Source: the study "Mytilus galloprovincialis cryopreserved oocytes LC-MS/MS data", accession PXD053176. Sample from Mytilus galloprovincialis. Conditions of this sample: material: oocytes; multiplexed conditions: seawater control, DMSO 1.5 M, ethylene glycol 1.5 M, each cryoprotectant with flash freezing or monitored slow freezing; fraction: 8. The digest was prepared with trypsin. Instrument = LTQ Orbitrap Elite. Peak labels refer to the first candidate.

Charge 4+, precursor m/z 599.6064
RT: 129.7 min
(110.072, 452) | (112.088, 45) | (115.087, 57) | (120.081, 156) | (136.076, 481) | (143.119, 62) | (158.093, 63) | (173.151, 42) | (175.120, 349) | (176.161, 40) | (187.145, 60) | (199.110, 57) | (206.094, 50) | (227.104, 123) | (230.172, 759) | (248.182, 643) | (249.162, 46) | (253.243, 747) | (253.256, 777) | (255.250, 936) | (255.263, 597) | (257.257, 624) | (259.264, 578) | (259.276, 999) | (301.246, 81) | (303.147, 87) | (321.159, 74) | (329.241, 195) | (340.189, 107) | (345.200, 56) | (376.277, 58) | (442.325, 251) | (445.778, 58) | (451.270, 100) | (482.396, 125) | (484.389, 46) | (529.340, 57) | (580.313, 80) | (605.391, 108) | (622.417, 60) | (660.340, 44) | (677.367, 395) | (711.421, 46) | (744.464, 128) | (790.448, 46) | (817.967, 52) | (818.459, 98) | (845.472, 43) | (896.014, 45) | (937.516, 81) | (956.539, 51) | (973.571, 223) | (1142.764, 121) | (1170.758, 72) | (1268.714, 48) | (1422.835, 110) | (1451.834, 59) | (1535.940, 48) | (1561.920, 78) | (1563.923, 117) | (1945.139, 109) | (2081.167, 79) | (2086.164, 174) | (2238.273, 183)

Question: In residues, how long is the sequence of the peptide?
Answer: 15 residues long.

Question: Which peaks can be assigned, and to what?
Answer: 175.120 [y1 +R] | 451.270 [y3 +IY] | 580.313 [y4 +E] | 677.367 [y5 +P] | 790.448 [y6 +L] | 937.516 [y7 +F] | 1422.835 [y9 +QK[+229.1629]] | 817.967 [y11++ +PD] | 896.014 [y12++ +R] | 329.241 [b1 +[+229.1629]-V] | 442.325 [b2 +L] | 605.391 [b3 +Y] | 973.571 [b6 +RPD] | 1945.139 [b12] | 158.093 [y1-NH3] | 321.159 [y2-NH3] | 660.340 [y5-NH3] | 744.464 [b4-NH3] | 956.539 [b6-NH3] | 301.246 [a1] | 340.189 [int LPE] | 845.472 [int PDQK[+229.1629]F] | 112.088 [immonium R-NH3] | 120.081 [immonium F] | 136.076 [immonium Y] | 230.172 [tag ion]

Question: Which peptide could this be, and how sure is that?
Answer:
  [+229.1629]-VLYRPDQK[+229.1629]FLPEIYR: confident

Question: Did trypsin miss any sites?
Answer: Yes, 1; the enzyme did not cut after K8.

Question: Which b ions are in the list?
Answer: b1, b2, b3, b6 and b12.

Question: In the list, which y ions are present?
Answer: y1, y3, y4, y5, y6, y7, y9, y11 and y12.